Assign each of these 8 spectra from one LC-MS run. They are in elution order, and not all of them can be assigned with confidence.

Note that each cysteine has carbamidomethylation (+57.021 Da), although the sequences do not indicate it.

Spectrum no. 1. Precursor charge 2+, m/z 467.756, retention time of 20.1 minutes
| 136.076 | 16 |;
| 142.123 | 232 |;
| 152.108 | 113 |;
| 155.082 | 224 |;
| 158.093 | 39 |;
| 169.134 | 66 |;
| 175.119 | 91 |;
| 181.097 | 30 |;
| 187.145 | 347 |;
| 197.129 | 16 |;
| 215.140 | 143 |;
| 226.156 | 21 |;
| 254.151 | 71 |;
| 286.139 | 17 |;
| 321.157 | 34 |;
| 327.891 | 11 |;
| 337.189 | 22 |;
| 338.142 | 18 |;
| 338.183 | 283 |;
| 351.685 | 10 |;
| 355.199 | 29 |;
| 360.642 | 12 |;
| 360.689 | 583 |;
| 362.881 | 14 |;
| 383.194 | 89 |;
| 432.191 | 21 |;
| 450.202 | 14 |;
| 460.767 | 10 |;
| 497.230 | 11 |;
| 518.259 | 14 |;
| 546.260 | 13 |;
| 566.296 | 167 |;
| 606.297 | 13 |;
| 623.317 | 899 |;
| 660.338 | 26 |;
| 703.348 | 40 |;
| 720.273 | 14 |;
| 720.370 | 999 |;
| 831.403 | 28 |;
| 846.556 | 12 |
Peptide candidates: {"LTPGVEYR": "firm, 99%"}
Formula: C42H67N11O13; Intensity explained: 86%; Source protein: Tenascin (Tnc, Q80YX1); Precursor neutral mass: 933.497 Da
Fragment matches: 136.076 (immonium Y), 155.082 (internal PG), 158.093 (y1-NH3), 175.119 (y1), 187.145 (a2), 197.129 (b2-H2O), 215.140 (b2), 254.151 (internal PGV), 286.139 (internal GVE), 321.157 (y2-NH3), 338.183 (y2), 351.685 (y6-H2O^2), 355.199 (internal TPGV), 360.689 (y6^2), 383.194 (internal PGVE), 450.202 (y3-NH3), 546.260 (internal PGVEY), 566.296 (y4), 623.317 (y5), 703.348 (y6-NH3), 720.370 (y6)

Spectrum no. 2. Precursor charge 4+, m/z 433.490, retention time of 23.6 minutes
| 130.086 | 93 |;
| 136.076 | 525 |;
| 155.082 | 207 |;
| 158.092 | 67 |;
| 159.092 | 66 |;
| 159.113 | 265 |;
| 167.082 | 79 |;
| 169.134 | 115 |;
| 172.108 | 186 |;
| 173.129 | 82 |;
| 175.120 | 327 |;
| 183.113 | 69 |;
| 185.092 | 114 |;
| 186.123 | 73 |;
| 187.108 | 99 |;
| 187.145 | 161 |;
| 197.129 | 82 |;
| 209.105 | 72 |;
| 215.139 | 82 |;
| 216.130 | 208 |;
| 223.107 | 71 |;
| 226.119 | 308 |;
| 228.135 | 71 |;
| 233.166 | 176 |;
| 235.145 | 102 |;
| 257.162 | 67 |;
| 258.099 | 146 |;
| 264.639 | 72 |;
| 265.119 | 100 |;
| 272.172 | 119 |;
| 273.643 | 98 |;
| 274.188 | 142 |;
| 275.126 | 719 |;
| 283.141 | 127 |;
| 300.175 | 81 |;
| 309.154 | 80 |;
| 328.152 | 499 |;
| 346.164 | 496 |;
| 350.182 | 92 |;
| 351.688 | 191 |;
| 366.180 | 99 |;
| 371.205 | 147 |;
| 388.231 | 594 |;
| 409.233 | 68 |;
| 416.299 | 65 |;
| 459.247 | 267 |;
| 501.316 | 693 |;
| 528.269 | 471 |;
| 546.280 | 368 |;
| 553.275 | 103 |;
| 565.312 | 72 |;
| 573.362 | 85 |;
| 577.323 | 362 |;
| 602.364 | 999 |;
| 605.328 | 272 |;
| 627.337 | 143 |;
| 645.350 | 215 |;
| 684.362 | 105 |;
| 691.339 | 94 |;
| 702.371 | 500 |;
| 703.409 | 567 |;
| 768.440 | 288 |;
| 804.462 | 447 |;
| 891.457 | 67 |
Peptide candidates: {"HHALSVGPQTTTLNVR": "firm, 99%"}
Formula: C74H123N25O23; Intensity explained: 70%; Source protein: Collagen alpha-1(XII) chain (Col12a1, Q60847); Precursor neutral mass: 1729.931 Da
Fragment matches: 155.082 (internal GP), 158.092 (y1-NH3), 159.113 (internal SV-CO), 175.120 (y1), 187.108 (internal SV), 187.145 (internal TL-CO), 197.129 (internal TL-H2O), 209.105 (internal HA), 215.139 (internal TL), 226.119 (internal PQ), 228.135 (internal LN), 257.162 (y2-NH3), 264.639 (b5-H2O^2), 273.643 (b5^2), 274.188 (y2), 275.126 (b2), 283.141 (internal GPQ), 328.152 (b3-H2O), 346.164 (b3), 351.688 (b7^2), 371.205 (y3-NH3), 388.231 (y3), 459.247 (b4), 501.316 (y4), 528.269 (b5-H2O), 546.280 (b5), 602.364 (y5), 627.337 (b6-H2O), 645.350 (b6), 684.362 (b7-H2O), 702.371 (b7), 703.409 (y6), 804.462 (y7)

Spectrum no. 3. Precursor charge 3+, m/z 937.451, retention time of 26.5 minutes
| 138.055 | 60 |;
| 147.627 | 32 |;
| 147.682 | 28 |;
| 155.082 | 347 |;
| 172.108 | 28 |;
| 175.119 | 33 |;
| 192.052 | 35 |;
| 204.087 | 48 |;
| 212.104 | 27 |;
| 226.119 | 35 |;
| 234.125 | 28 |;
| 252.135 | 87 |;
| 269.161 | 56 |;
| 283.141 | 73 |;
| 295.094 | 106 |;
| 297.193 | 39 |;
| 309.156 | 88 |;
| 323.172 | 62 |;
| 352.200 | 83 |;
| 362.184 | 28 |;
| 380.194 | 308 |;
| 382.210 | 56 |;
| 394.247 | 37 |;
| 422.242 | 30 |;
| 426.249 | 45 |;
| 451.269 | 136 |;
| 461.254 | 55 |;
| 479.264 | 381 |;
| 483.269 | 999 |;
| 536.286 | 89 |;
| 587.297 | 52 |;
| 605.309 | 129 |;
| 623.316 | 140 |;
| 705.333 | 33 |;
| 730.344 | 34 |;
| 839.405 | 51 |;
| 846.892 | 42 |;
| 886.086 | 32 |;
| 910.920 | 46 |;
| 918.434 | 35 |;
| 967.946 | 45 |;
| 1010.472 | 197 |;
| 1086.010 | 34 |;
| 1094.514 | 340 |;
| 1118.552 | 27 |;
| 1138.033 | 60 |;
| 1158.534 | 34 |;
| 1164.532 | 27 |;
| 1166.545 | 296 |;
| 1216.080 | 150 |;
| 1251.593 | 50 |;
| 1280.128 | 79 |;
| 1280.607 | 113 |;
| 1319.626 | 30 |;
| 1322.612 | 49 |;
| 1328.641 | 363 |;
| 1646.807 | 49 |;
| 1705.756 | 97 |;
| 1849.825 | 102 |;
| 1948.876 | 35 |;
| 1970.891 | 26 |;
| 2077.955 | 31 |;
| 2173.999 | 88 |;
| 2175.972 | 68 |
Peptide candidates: {"GPPGAVGSPGVNGAPGEAGRDGNPGSDGPPGR": "firm, 99%"}
Formula: C115H180N40O43; Intensity explained: 79%; Source protein: Collagen alpha-2(I) chain (Col1a2, Q01149); Precursor neutral mass: 2809.331 Da
Fragment matches: 155.082 (b2), 175.119 (y1), 212.104 (internal NP), 226.119 (internal PGA), 234.125 (b3-H2O), 252.135 (b3), 283.141 (internal GAPG), 309.156 (b4), 323.172 (internal PPGA), 352.200 (a5), 362.184 (b5-H2O), 380.194 (b5), 382.210 (internal PGAVG), 422.242 (internal PPGAV), 426.249 (y4), 451.269 (a6), 461.254 (b6-H2O), 479.264 (b6), 483.269 (y5), 536.286 (b7), 605.309 (b8-H2O), 623.316 (b8), 705.333 (y15^2), 839.405 (y9), 846.892 (y18^2), 886.086 (y30^3), 910.920 (y20^2), 967.946 (y21^2), 1010.472 (y11), 1086.010 (y24-NH3^2), 1094.514 (y24^2), 1118.552 (b14), 1138.033 (y25^2), 1164.532 (b27^2), 1166.545 (y26^2), 1216.080 (y27^2), 1251.593 (y28^2), 1319.626 (y30-H2O^2), 1328.641 (y30^2)

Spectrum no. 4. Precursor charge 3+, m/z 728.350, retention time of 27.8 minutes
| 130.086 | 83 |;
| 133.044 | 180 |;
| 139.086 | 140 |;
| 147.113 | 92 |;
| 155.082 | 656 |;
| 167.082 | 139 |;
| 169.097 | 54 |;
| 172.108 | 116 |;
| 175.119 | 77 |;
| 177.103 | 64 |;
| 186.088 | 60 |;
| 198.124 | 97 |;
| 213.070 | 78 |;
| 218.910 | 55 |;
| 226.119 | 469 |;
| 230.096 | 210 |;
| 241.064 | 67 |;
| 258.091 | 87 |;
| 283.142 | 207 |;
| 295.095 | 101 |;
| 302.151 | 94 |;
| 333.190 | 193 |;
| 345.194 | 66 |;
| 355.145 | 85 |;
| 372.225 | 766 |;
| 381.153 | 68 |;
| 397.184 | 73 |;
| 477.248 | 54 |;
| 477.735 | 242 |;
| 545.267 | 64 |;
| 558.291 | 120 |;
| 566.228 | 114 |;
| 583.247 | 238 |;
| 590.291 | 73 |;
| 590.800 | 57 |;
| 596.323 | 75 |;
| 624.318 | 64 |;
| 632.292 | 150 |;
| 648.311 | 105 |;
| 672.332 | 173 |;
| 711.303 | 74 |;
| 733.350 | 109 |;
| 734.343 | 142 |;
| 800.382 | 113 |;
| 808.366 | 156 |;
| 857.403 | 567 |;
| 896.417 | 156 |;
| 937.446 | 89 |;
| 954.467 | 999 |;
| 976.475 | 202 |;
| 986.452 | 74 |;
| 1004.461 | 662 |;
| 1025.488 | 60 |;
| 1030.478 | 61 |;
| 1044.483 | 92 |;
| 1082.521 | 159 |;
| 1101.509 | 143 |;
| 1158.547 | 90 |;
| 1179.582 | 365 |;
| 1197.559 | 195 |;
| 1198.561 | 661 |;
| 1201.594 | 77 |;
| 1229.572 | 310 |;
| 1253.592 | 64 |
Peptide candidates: {"GEHGPPGPAGFPGAPGQNGEPGAK": "good, 90%"}
Formula: C95H139N29O31; Intensity explained: 62%; Source protein: Collagen alpha-1(III) chain (Col3a1, P08121); Precursor neutral mass: 2182.028 Da
Fragment matches: 130.086 (y1-NH3), 147.113 (y1), 155.082 (internal GP), 169.097 (internal PA), 186.088 (internal GQ), 226.119 (internal GPA), 283.142 (internal PGQ), 302.151 (internal GFP), 372.225 (y4), 381.153 (b4), 397.184 (internal PGQN), 477.248 (internal PPGPAG), 477.735 (y10^2), 558.291 (y6), 583.247 (internal PGQNGE), 590.291 (y13^2), 672.332 (y7), 800.382 (b9), 857.403 (b10), 937.446 (y10-NH3), 954.467 (y10), 986.452 (b11-H2O), 1004.461 (b11), 1025.488 (y11), 1082.521 (y12), 1101.509 (b12), 1158.547 (b13), 1179.582 (y13), 1229.572 (b14)

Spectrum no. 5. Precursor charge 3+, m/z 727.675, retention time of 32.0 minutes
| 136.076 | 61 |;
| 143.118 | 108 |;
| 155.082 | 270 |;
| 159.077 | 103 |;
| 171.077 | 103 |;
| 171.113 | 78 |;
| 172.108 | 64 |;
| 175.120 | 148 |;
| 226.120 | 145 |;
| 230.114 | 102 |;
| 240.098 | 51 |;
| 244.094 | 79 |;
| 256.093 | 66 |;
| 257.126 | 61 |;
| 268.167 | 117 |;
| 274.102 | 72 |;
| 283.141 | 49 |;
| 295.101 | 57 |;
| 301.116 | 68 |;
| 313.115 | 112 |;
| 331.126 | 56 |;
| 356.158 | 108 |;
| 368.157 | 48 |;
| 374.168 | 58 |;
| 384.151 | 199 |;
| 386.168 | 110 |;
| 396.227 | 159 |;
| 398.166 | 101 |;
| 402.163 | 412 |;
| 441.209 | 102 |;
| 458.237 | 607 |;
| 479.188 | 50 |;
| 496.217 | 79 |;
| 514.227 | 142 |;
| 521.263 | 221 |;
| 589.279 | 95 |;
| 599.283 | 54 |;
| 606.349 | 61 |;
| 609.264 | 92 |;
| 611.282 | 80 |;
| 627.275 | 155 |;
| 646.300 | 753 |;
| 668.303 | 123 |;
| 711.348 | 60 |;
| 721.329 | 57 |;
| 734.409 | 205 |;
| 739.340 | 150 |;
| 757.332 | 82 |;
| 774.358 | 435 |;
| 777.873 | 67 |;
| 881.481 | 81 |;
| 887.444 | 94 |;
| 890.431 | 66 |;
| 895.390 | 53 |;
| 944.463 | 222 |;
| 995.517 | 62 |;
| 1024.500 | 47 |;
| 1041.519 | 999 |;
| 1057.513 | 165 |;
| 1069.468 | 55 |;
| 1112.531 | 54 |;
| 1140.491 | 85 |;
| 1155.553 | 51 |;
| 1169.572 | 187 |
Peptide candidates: {"GDTGAPGAP[+15.9949]GSQGAPGLQGMPGER": "firm, 99%"}
Formula: C88H141N29O34S; Intensity explained: 78%; Source protein: Collagen alpha-1(I) chain (Col1a1, P11087); Precursor neutral mass: 2180.003 Da
Fragment matches: 143.118 (internal GL-CO), 155.082 (internal PG), 159.077 (internal TG), 171.077 (internal P[+15.9949]G), 171.113 (internal GL), 175.120 (y1), 226.120 (internal GAP), 230.114 (internal TGA), 256.093 (b3-H2O), 257.126 (internal QGA), 268.167 (internal PGL), 274.102 (b3), 283.141 (internal GAPG), 313.115 (b4-H2O), 331.126 (b4), 374.168 (a5), 384.151 (b5-H2O), 386.168 (internal P[+15.9949]GSQ), 396.227 (internal PGLQ), 402.163 (b5), 441.209 (y4-NH3), 458.237 (y4), 514.227 (internal P[+15.9949]GSQGA), 521.263 (y10^2), 589.279 (y5), 599.283 (a8), 609.264 (b8-H2O), 627.275 (b8), 646.300 (y6), 757.332 (y7-NH3), 774.358 (y7), 777.873 (y16^2), 887.444 (y8), 890.431 (y19^2), 944.463 (y9), 1024.500 (y10-NH3), 1041.519 (y10), 1140.491 (b14), 1169.572 (y12)

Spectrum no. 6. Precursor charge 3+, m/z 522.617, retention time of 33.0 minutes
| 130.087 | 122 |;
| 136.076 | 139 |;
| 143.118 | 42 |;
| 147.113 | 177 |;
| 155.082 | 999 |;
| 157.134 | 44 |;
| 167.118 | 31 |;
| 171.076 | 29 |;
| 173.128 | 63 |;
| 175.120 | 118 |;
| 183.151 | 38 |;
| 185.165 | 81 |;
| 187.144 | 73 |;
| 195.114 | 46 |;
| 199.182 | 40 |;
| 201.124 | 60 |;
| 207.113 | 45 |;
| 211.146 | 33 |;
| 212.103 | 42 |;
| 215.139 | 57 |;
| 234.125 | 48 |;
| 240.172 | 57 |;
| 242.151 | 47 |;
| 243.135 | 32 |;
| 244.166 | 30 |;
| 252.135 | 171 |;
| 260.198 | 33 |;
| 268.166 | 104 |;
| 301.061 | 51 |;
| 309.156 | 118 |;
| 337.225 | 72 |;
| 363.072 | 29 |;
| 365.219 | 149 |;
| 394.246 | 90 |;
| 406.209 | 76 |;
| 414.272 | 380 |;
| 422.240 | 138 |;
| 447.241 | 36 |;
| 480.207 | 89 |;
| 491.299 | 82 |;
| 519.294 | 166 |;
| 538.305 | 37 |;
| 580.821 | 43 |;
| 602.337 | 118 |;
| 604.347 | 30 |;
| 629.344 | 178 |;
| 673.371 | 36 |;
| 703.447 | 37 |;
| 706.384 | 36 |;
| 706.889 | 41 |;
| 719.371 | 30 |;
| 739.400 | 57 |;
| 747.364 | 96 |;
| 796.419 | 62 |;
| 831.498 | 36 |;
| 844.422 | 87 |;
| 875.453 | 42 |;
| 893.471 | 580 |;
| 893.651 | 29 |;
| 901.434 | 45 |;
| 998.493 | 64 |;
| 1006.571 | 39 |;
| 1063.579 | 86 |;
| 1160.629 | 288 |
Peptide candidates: {"GPPGPPGLPGHGMPGIK": "firm, 99%"}
Formula: C71H112N20O18S; Intensity explained: 70%; Source protein: Collagen alpha-1(VIII) chain (Col8a1, Q00780); Precursor neutral mass: 1564.829 Da
Fragment matches: 130.087 (y1-NH3), 147.113 (y1), 155.082 (b2), 167.118 (internal PP-CO), 183.151 (internal LP-CO), 195.114 (internal PP), 211.146 (internal LP), 234.125 (b3-H2O), 252.135 (b3), 260.198 (y2), 268.166 (internal PGL), 309.156 (b4), 365.219 (internal PPGL), 406.209 (b5), 414.272 (y4), 422.240 (internal PGLPG), 447.241 (y9^2), 480.207 (internal PGHGM), 519.294 (internal PGPPGL), 580.821 (y12^2), 602.337 (y6), 629.344 (y13^2), 673.371 (b8), 706.384 (y15^2), 706.889 (y15^2 M+1), 739.400 (y7), 796.419 (y8), 893.471 (y9), 1063.579 (y11), 1160.629 (y12)

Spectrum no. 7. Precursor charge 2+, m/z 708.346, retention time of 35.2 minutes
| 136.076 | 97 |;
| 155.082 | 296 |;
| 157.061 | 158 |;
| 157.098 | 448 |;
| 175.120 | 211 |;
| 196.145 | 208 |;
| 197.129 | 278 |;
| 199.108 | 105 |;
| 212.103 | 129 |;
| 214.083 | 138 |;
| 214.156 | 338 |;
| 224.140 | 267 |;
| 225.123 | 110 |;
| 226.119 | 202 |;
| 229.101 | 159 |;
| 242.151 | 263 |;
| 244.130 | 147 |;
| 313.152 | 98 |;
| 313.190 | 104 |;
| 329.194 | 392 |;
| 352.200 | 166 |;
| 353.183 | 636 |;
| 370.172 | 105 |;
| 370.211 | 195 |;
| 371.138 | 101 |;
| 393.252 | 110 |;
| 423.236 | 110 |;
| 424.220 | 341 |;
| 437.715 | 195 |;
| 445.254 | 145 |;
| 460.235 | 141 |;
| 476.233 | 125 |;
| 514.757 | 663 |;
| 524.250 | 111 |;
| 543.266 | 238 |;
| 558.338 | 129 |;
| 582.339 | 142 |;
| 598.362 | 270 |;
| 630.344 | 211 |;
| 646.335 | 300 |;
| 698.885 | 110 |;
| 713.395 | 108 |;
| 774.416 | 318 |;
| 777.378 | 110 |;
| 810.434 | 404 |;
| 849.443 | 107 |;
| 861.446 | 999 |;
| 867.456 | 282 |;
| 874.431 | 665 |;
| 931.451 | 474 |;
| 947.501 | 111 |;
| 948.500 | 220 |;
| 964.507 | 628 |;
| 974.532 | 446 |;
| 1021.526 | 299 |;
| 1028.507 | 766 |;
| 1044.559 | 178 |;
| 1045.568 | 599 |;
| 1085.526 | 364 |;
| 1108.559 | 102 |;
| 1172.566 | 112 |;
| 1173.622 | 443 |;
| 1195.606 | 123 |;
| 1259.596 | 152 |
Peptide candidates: {"GVSSGPGPM[+15.9949]GLMGPR": "tentative, 55%", "GVSSGPGPMGLM[+15.9949]GPR": "tentative, 45%"}
Source protein: Collagen alpha-2(I) chain (Col1a2, Q01149); Precursor neutral mass: 1414.677 Da
Fragment matches for the leading candidate: 157.098 (b2), 175.120 (y1), 212.103 (internal GPG), 226.119 (b3-H2O), 244.130 (b3), 313.152 (b4-H2O), 329.194 (y3), 370.172 (b5-H2O), 437.715 (y8^2), 460.235 (y4), 514.757 (y10^2), 524.250 (b7-H2O), 543.266 (y11^2), 630.344 (y6), 777.378 (y7), 810.434 (y8-CH4SO), 867.456 (y9-CH4SO), 874.431 (y8), 931.451 (y9), 964.507 (y10-CH4SO), 1021.526 (y11-CH4SO), 1028.507 (y10), 1085.526 (y11), 1108.559 (y12-CH4SO), 1172.566 (y12), 1259.596 (y13)

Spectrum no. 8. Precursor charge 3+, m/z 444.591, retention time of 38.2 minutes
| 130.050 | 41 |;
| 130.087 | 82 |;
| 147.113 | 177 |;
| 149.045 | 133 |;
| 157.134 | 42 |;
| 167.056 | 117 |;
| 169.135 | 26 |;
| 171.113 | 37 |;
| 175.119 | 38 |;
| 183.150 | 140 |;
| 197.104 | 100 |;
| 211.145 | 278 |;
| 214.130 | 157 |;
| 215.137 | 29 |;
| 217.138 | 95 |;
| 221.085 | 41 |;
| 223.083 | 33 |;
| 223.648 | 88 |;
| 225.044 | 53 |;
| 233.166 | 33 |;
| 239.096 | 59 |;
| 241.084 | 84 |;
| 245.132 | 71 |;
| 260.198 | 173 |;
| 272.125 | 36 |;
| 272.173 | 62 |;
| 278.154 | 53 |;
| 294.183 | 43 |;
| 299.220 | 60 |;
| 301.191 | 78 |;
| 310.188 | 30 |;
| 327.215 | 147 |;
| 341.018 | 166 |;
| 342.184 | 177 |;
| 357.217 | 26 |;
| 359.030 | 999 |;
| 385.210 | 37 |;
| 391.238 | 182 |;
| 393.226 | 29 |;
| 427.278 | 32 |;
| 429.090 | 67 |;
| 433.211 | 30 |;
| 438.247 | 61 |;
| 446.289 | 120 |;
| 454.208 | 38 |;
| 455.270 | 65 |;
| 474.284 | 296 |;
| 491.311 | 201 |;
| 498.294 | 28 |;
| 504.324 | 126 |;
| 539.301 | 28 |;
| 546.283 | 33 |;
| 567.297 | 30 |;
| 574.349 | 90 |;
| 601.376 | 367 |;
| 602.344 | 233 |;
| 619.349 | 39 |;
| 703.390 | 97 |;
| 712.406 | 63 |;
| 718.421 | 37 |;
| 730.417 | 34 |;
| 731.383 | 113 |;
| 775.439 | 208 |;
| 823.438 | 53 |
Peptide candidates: {"GRLFQEPLMLK": "firm, 99%"}
Formula: C61H102N16O15S; Intensity explained: 44%; Source protein: Procathepsin L (Ctsl, P06797); Precursor neutral mass: 1330.751 Da
Fragment matches: 130.087 (y1-NH3), 147.113 (y1), 197.104 (b2-NH3), 214.130 (b2), 260.198 (y2), 299.220 (a3), 301.191 (y5^2), 310.188 (b3-NH3), 327.215 (b3), 342.184 (internal PLM), 391.238 (y3), 446.289 (a4), 455.270 (internal PLML), 474.284 (b4), 504.324 (y4), 574.349 (a5), 601.376 (y5), 602.344 (b5), 703.390 (a6), 712.406 (y6-H2O), 730.417 (y6), 731.383 (b6)

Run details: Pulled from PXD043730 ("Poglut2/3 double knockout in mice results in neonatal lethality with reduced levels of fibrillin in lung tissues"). The sample was sourced from Mus musculus. Proteolysis: trypsin. MS instrument: Q Exactive | fragmentation: HCD.